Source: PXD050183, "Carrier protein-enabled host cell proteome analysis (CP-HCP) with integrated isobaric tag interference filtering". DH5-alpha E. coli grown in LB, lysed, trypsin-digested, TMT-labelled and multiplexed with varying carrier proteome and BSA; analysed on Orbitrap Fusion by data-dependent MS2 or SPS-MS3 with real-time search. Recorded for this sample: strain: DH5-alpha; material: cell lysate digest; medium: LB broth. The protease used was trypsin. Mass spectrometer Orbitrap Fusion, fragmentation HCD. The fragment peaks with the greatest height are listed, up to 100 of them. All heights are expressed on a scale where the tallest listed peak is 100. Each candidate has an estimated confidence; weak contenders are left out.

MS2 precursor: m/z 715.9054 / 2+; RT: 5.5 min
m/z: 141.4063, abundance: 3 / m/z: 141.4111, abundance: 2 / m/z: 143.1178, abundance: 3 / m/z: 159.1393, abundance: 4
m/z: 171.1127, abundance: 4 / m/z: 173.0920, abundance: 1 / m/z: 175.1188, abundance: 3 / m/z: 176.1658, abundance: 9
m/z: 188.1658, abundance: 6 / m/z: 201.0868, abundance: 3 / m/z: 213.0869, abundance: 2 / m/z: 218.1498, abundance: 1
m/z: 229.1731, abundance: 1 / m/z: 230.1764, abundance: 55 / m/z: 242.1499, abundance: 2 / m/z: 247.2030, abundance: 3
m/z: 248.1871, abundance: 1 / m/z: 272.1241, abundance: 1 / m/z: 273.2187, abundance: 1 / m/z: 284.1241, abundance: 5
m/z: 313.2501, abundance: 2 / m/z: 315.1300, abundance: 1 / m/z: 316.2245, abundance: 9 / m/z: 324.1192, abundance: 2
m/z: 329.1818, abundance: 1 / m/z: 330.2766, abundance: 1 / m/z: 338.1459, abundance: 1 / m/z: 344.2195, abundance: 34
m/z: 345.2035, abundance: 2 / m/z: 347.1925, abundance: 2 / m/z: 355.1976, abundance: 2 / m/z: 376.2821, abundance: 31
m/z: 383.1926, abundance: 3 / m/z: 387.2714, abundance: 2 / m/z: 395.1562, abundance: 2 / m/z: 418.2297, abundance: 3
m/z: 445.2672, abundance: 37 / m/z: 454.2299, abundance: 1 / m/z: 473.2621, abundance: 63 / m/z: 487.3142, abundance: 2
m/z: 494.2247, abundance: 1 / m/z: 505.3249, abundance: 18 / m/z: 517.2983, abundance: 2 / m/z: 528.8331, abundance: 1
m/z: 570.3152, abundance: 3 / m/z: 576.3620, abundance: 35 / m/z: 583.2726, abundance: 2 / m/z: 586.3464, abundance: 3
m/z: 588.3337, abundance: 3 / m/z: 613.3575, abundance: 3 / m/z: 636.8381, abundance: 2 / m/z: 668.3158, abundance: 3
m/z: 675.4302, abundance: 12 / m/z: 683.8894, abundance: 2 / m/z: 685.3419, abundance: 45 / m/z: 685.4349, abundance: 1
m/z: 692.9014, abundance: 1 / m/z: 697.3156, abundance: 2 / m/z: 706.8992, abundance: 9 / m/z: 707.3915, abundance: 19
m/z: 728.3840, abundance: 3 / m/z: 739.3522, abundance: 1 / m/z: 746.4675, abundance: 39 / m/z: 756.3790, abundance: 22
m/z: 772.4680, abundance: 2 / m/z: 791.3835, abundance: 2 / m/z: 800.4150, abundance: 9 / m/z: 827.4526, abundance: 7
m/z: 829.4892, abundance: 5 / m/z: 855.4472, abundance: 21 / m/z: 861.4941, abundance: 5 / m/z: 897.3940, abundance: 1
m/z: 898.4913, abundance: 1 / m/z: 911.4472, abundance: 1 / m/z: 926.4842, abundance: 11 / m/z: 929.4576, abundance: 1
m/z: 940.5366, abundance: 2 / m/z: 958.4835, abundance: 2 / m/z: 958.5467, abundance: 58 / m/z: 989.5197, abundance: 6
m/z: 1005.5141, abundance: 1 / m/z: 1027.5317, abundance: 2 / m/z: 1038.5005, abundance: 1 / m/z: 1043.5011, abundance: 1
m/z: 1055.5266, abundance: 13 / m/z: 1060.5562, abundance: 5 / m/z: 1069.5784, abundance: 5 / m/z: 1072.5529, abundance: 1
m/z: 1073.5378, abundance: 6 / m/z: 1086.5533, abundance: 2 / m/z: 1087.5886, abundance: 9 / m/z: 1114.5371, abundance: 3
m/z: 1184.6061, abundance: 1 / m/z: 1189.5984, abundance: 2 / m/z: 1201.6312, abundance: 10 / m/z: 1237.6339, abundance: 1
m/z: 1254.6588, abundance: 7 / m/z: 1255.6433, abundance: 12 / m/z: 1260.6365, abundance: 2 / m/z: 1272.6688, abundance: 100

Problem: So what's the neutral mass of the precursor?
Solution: Evaluating 2 × (m/z − 1.00728) gives 1429.796 Da.

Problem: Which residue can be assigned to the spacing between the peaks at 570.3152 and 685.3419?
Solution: The spacing of 115.0267 matches aspartate (D), whose residue mass is 115.0269.

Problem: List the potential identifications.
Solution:
1. [+229.1629]-NEPDAVAEK[+229.1629] 0.99

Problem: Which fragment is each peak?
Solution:
int(AV-CO): 143.1178
int(AV): 171.1127
int(AE-CO): 173.0920
int(AE): 201.0868
int(PD): 213.0869
int(AVA): 242.1499
int(PDA): 284.1241
a1: 316.2245
b1: 344.2195
y1: 376.2821
a2: 445.2672
b2: 473.2621
y2-H2O: 487.3142
y2: 505.3249
b3: 570.3152
y3: 576.3620
b4-NH3: 668.3158
y4: 675.4302
b4: 685.3419
p-H2O++: 706.8992
p-NH3++: 707.3915
a5: 728.3840
b5-NH3: 739.3522
y5: 746.4675
b5: 756.3790
a6: 827.4526
b6: 855.4472
y6: 861.4941
a7: 898.4913
b7: 926.4842
y7-H2O: 940.5366
y7: 958.5467
a8: 1027.5317
b8-NH3: 1038.5005
b8: 1055.5266
y8-H2O: 1069.5784
y8: 1087.5886

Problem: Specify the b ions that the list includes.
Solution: b1, b2, b3, b4, b5, b6, b7 and b8.